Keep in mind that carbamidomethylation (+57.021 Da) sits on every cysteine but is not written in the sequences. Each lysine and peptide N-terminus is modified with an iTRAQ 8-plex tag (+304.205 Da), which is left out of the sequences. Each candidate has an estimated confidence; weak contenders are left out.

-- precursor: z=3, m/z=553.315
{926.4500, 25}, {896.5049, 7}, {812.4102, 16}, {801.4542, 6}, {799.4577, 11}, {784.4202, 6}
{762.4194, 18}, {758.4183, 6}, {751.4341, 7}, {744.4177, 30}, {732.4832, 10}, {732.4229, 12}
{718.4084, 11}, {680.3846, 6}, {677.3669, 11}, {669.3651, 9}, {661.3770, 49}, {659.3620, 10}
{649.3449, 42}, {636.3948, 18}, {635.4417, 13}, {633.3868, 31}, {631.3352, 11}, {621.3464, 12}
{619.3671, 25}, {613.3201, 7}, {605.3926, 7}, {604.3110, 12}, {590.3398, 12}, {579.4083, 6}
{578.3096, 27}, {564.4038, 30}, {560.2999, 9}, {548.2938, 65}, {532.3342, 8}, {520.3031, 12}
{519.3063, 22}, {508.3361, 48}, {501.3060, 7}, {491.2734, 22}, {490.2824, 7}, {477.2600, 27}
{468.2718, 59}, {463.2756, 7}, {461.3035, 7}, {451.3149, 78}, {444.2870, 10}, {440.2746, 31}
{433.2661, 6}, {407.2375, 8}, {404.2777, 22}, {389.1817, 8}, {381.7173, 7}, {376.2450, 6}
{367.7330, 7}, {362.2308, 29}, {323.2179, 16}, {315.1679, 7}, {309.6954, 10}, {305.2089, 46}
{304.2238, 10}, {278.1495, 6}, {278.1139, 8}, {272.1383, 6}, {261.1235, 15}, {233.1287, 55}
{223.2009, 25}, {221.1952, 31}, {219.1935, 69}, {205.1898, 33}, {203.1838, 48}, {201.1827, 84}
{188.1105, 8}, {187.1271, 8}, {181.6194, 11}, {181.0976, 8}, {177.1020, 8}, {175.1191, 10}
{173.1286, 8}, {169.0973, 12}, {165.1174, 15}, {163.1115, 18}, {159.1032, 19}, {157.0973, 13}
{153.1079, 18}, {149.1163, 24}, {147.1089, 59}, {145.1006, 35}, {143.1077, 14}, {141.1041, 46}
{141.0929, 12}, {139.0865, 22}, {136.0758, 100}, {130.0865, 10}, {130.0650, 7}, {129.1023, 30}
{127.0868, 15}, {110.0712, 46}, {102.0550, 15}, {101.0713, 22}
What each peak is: 451.3149 y1 | 508.3361 y2 | 636.3948 y3 | 799.4577 y4 | 896.5049 y5 | 362.2308 b1 | 491.2734 b2 | 548.2938 b3 | 661.3770 b4 | 762.4194 b5 | 619.3671 y3-17 | 744.4177 b5-18 | 463.2756 a2 | 520.3031 a3 | 633.3868 a4 | 389.1817 internal PYQ | 101.0713 imm. Q | 102.0550 imm. E | 136.0758 imm. Y | 305.2089 cleaved tag
Shortlist:
#1 GEGLTPYQGK (confidence 99%)
Modified residues: only the fixed ones | Calculated mass: 1656.9296 Da | Explained intensity: 31% | Cleavages seen: 9 of 9 | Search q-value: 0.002 | Source protein: Zinc finger CCHC-type containing 24 (ZCCHC24, A0A452DKB7) | Taxon: Capra hircus

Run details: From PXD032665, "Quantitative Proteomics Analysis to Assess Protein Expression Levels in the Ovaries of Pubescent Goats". The sample analysed here came from Capra hircus. The proteins had been digested by trypsin. Instrument for these spectra: Q Exactive HF.